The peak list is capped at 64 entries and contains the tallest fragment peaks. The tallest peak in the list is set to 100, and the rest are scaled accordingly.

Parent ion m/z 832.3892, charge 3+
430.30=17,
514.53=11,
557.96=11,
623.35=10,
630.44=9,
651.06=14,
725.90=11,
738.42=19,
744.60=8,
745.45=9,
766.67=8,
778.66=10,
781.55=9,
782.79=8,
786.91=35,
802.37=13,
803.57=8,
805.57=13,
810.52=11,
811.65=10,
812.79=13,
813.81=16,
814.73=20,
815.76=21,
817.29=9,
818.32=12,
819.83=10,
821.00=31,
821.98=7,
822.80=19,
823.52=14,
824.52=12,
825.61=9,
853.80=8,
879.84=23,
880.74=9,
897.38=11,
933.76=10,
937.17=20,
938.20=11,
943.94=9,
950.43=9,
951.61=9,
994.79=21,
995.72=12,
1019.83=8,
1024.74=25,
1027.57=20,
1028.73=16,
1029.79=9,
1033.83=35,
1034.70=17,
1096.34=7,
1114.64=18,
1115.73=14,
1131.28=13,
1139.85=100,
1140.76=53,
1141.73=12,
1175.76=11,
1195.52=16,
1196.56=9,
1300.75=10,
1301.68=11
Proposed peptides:
  YTDKDN(+0.98)GGMLVWSPYHSIPDAK: fairly high, 90%
Modified residues: deamidation on N6; Theoretical neutral mass: 2494.1475 Da; Precursor mass error: -0.7 ppm; Bond coverage: 11 of 21; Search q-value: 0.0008; Stretches of unproven order: Y1-K4, M9-L10, P14-H16, S17-I18, P19-D20, A21-K22
Annotation:
| m/z | ion |
|---|---|
| 1139.85 | b20++ |
| 1033.83 | b18++ |
| 879.84 | y16++ |
| 994.79 | y18++ |
| 1027.57 | y9 |
| 937.17 | y17++ |
| 822.80 | y14++ |
| 738.42 | b6 |
| 1114.64 | y10 |
| 430.30 | y4 |
| 1195.52 | b11 |
| 1028.73 | y9 13C |
| 1115.73 | y10 13C |
| 651.06 | y11++ |
| 514.53 | y9++ |
| 557.96 | y10++ |
| 725.90 | b13-H2O++ |
| 933.76 | b16++ |
| 1300.75 | y11 |
| 623.35 | b5 |
| 630.44 | y6 |
| 1196.56 | b11 13C |
| 1096.34 | b10 |

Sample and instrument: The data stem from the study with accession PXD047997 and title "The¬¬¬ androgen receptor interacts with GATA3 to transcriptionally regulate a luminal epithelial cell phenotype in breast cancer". Origin (species): Homo sapiens. Sample conditions: material: breast cancer cell line chromatin; extract: chromatin immunoprecipitation (RIME). Proteins were cut into peptides with trypsin. For these measurements the instrument was LTQ Orbitrap Velos and fragmentation was done by CID. Expect fragment mass errors of up to 0.5 m/z.